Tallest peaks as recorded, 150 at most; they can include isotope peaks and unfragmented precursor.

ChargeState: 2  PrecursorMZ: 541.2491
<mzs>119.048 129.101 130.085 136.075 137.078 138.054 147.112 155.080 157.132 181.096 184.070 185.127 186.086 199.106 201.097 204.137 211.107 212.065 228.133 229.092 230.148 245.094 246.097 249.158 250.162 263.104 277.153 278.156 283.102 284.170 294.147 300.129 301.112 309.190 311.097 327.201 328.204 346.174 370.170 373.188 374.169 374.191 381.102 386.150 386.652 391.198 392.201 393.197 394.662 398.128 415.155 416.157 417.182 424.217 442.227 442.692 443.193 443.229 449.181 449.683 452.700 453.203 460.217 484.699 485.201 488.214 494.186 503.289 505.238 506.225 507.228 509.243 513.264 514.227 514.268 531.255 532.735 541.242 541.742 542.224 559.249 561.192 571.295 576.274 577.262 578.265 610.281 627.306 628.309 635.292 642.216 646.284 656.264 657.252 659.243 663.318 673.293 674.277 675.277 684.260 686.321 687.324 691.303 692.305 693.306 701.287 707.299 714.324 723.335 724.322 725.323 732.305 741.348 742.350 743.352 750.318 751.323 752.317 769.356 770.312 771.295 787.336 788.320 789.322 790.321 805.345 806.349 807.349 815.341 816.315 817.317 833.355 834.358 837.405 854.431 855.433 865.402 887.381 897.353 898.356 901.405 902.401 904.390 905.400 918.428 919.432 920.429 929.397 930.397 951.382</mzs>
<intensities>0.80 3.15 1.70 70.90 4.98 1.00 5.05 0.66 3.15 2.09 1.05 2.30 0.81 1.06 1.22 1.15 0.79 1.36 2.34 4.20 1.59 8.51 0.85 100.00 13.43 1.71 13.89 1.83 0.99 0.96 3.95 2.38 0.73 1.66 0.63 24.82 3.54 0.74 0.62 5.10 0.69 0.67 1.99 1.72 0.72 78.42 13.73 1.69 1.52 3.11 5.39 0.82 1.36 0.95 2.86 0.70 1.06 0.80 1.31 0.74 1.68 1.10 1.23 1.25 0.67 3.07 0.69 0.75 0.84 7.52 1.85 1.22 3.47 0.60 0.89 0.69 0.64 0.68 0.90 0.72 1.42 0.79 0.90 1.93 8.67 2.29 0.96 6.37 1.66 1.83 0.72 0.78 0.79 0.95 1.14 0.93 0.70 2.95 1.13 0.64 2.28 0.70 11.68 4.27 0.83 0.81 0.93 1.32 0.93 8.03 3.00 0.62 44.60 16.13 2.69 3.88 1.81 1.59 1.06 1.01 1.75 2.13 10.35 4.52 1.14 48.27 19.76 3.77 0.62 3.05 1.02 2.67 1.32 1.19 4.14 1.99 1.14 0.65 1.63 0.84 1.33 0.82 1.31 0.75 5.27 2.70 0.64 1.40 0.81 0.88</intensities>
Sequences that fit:
  YINNADPM[Oxidation]K: 99%
Theoretical neutral mass: 1080.4910 Da
Share of listed intensity explained: 85%
Backbone bonds with an ion: 8 of 8
Protein: Peptide chain release factor 3 (prfC, A5FIJ7)
Position in protein: 398-406
Taxon: Flavobacterium johnsoniae
Precursor neutral mass: 1080.484 Da
Stretches of unproven order: none
Matched peaks: y1 +K (147.112), y2 +M[Oxidation] (294.147), y4 +DP (506.225), y5 +A (577.262), y7 +NN (805.345), y8 +I (918.428), b2 +YI (277.153), b3 +N (391.198), b4 +N (505.238), b5 +A (576.274), b6 +D (691.303), y1-H2O (129.101), y1-NH3 (130.085), y2-CH4SO (230.148), y3-CH4SO (327.201), y4-CH4SO (442.227), y5-CH4SO (513.264), y6-CH4SO (627.306), y7-CH4SO (741.348), y7-H2O (787.336), y7-NH3 (788.320), y7-NH3^2+ (394.662), y8-CH4SO (854.431), y8-NH3 (901.405), b3-H2O (373.188), b3-NH3 (374.169), b4-NH3 (488.214), b5-NH3 (559.249), b6-H2O (673.293), b6-NH3 (674.277), a2 (249.158), parent-NH3^2+ (532.735), internal NA (186.086), internal NN-CO (201.097), internal IN (228.133), internal NN (229.092), internal PM[Oxidation] (245.094), internal NNA (300.129), internal NAD (301.112), internal NNAD (415.155), immonium Y (136.075), immonium Y isotope (137.078), internal PM[Oxidation] isotope (246.097), a2 isotope (250.162), b2 isotope (278.156), y3-CH4SO isotope (328.204), b3-H2O isotope (374.191), b3 isotope (392.201), internal NNAD isotope (416.157), y4-CH4SO isotope (443.229), y4 isotope (507.228), y5-CH4SO isotope (514.268), y5 isotope (578.265), y6-CH4SO isotope (628.309), b6-NH3 isotope (675.277), b6 isotope (692.305), b6 2nd isotope (693.306), y7-CH4SO isotope (742.350), y7-CH4SO 2nd isotope (743.352), y7-NH3 isotope (789.322), y7-NH3 2nd isotope (790.321), y7 isotope (806.349), y7 2nd isotope (807.349), y8-CH4SO isotope (855.433), y8-NH3 isotope (902.401), y8 isotope (919.432), y8 2nd isotope (920.429)

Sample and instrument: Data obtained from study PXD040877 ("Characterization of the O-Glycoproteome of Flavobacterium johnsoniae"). Organism(s): Flavobacterium johnsoniae UW101. Proteins were digested with trypsin. Instrument | Orbitrap Fusion Lumos.